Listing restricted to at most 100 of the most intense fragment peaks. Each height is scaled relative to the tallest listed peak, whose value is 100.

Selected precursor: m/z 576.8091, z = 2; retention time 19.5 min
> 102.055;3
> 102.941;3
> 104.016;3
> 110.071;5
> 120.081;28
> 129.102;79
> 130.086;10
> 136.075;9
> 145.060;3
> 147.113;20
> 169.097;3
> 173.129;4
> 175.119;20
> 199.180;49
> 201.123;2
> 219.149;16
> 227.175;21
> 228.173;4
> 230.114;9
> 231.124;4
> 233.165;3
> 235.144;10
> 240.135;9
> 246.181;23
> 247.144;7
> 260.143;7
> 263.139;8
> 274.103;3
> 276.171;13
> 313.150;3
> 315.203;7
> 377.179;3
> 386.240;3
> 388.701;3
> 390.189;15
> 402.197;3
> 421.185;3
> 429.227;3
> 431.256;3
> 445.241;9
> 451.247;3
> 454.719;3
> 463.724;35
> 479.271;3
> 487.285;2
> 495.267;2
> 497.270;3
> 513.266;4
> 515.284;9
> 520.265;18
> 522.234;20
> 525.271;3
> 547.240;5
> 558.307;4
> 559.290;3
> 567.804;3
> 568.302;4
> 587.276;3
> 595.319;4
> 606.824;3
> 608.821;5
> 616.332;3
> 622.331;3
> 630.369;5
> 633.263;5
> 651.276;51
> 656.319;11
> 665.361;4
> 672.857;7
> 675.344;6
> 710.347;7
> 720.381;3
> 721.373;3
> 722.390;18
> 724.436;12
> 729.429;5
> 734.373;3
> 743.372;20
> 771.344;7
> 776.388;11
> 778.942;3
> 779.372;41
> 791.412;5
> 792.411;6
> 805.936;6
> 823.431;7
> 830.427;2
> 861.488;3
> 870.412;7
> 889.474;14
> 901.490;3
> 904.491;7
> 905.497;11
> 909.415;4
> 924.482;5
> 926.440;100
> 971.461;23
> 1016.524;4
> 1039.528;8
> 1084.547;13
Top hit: IIFKETMDR (high, 99%)
Chemical formula: C51H85N13O15S | Theoretical neutral mass: 1151.6009 Da | Mass error: +2.4 ppm | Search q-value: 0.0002 | Species: Akkermansia muciniphila | Measured neutral mass: 1151.604 Da
Fragment matches:
926.44,y7+
651.28,y5+
199.18,a2+
779.37,y6+
463.72,y7++
120.08,imm F
227.18,b2+
522.23,y4+
175.12,y1+
520.27,y8++
390.19,y6++
276.17,int(FK)
1039.53,y8+
633.26,y5-H2O+
909.42,y7-NH3+
568.30,p-H2O++ 13C
102.06,imm E
567.80,p-H2O++
421.19,y3+
454.72,y7-H2O++
Likely co-fragmented peptide: SGEKITVDMGRPVDVK (3+, m/z 577.64): b2+ 145.06, y1+ 147.11, y2+ 246.18, b3+ 274.10, b4+ 402.20, b5+ 515.28, b6+ 616.33, b8+ 830.43, y8+ 901.49, y9+ 1016.52

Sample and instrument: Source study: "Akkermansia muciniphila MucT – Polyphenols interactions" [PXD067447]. Sample source (organism): Akkermansia muciniphila ATCC BAA-835. Digestion: trypsin. Instrument and fragmentation method: Orbitrap Exploris 480, HCD.